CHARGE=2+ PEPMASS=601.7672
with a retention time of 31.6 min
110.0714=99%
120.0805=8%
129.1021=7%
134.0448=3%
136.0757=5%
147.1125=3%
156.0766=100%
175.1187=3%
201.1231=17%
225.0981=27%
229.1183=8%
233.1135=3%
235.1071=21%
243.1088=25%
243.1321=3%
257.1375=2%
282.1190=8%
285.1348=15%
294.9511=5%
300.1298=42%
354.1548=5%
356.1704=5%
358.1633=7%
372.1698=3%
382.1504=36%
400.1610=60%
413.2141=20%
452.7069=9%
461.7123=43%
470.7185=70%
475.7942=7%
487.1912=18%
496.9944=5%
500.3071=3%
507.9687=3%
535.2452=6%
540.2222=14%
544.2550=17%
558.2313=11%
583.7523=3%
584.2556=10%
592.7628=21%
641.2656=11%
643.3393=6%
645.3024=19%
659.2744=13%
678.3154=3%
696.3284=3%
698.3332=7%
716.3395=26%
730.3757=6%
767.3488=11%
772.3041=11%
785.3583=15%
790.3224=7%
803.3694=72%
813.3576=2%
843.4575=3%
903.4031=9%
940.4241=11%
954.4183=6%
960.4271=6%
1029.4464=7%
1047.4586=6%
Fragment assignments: 156.0766 y1 | 243.1088 y2 | 300.1298 y3 | 413.2141 y4 | 544.2550 y5 | 645.3024 y6 | 716.3395 y7 | 803.3694 y8 | 940.4241 y9 | 470.7185 y9(2+) | 400.1610 b3 | 487.1912 b4 | 558.2313 b5 | 659.2744 b6 | 790.3224 b7 | 903.4031 b8 | 960.4271 b9 | 1047.4586 b10 | 225.0981 y2-18 | 282.1190 y3-18 | 698.3332 y7-18 | 785.3583 y8-18 | 461.7123 y9-18(2+) | 535.2452 y10-18(2+) | 382.1504 b3-18 | 540.2222 b5-18 | 641.2656 b6-18 | 772.3041 b7-18 | 1029.4464 b10-18 | 235.1071 a2 | 372.1698 a3 | 592.7628 parent-18(2+) | 257.1375 int FH-28 | 285.1348 int FH | 110.0714 imm. H | 120.0805 imm. F
Suggested sequence: DFHSATMLGSH
Confidence: 99%
Elemental formula: C51H75N15O17S | Monoisotopic mass: 1201.5186 Da | Precursor mass error: +1.0 ppm | Matched intensity: 85% | Bonds covered: 9 of 10 | Taxon: Homo sapiens | Precursor neutral mass: 1201.520 Da

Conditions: The sample under study is from Homo sapiens. Frag. method: HCD.